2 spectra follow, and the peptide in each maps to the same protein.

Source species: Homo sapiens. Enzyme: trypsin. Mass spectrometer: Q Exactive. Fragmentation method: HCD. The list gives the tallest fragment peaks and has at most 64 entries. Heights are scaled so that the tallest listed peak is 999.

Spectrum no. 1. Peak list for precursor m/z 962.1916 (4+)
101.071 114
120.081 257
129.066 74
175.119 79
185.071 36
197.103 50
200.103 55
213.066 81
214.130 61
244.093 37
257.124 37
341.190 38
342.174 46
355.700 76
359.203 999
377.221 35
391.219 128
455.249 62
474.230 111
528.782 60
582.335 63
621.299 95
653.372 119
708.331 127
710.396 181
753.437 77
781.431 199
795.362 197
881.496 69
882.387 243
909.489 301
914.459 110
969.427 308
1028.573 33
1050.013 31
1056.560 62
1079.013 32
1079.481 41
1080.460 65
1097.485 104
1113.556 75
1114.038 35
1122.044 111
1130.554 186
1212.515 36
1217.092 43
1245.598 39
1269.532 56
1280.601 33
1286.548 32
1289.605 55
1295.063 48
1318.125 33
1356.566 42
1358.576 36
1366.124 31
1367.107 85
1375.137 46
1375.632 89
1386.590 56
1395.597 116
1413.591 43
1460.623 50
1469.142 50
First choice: GRPASLAGAQFGGSGLEDRPSSGSW[+3.9949]GSGDQSSSSFDPSR
Est. probability: 90%
Other candidates: -
Ions assigned: 175.119 -> y1 | 359.203 -> y3 | 474.230 -> y4 | 621.299 -> y5 | 708.331 -> y6 | 795.362 -> y7 | 882.387 -> y8 | 969.427 -> y9 | 1097.485 -> y10 | 1212.515 -> y11 | 1269.532 -> y12 | 1356.566 -> y13 | 1413.591 -> y14 | 1295.063 -> y25^2 | 1395.597 -> y28^2 | 1469.142 -> y29^2 | 214.130 -> b2 | 582.335 -> b6 | 653.372 -> b7 | 710.396 -> b8 | 355.700 -> b8^2 | 781.431 -> b9 | 391.219 -> b9^2 | 909.489 -> b10 | 455.249 -> b10^2 | 1056.560 -> b11 | 528.782 -> b11^2 | 914.459 -> b19^2 | 1050.013 -> b22^2 | 1122.044 -> b24^2 | 1217.092 -> b25^2 | 1245.598 -> b26^2 | 1375.137 -> b29^2 | 341.190 -> y3-18 | 342.174 -> y3-17 | 1079.481 -> y10-18 | 1080.460 -> y10-17 | 1286.548 -> y25-17^2 | 1358.576 -> y27-17^2 | 1386.590 -> y28-18^2 | 1460.623 -> y29-17^2 | 197.103 -> b2-17 | 1280.601 -> b27-17^2 | 1366.124 -> b29-18^2 | 753.437 -> a9 | 881.496 -> a10 | 129.066 -> int. AG | 200.103 -> int. AQ | 244.093 -> int. DQ | 257.124 -> int. GAQ | 101.071 -> Q immonium | 120.081 -> F immonium | 1375.632 -> b29^2 isotope

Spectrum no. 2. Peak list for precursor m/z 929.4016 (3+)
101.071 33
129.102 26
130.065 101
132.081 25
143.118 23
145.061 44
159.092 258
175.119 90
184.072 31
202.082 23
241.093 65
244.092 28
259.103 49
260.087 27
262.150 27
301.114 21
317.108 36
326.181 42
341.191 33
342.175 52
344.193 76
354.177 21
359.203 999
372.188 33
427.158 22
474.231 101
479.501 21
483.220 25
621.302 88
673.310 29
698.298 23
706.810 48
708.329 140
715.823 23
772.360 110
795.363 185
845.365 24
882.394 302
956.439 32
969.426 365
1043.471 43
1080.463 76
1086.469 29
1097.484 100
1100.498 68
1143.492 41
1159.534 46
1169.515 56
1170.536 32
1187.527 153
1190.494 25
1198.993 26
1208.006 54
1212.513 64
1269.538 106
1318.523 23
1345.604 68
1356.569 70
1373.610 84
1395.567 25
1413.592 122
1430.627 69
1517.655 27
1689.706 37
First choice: GGSGLEDRPSSGSWGSGDQSSSSFDPSR
Est. probability: 99%
Other candidates: -
Ions assigned: 175.119 -> y1 | 262.150 -> y2 | 359.203 -> y3 | 474.231 -> y4 | 621.302 -> y5 | 708.329 -> y6 | 795.363 -> y7 | 882.394 -> y8 | 969.426 -> y9 | 1097.484 -> y10 | 1212.513 -> y11 | 1269.538 -> y12 | 1356.569 -> y13 | 1413.592 -> y14 | 1143.492 -> y22^2 | 1208.006 -> y23^2 | 202.082 -> b3 | 259.103 -> b4 | 372.188 -> b5 | 772.360 -> b8 | 956.439 -> b10 | 1043.471 -> b11 | 1100.498 -> b12 | 1187.527 -> b13 | 1373.610 -> b14 | 1430.627 -> b15 | 715.823 -> b15^2 | 1517.655 -> b16 | 1689.706 -> b18 | 845.365 -> b18^2 | 341.191 -> y3-18 | 342.175 -> y3-17 | 1080.463 -> y10-17 | 1395.567 -> y14-18 | 698.298 -> y14-18^2 | 1198.993 -> y23-18^2 | 184.072 -> b3-18 | 241.093 -> b4-18 | 354.177 -> b5-18 | 483.220 -> b6-18 | 1169.515 -> b13-18 | 706.810 -> b15-18^2 | 344.193 -> a5 | 1159.534 -> a13 | 1345.604 -> a14 | 145.061 -> int. GS | 244.092 -> int. DQ | 260.087 -> int. SGD | 301.114 -> int. GDQ | 317.108 -> int. GSGD | 101.071 -> Q immonium | 159.092 -> W immonium

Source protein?
Transcription factor E2-alpha (TCF3, P15923).

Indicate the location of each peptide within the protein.
GRPASLAGAQFGGSGLEDRPSSGSWGSGDQSSSSFDPSR (35-73), GGSGLEDRPSSGSWGSGDQSSSSFDPSR (46-73).

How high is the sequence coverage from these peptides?
The peptides include 39 of the 654 residues of the protein (6%).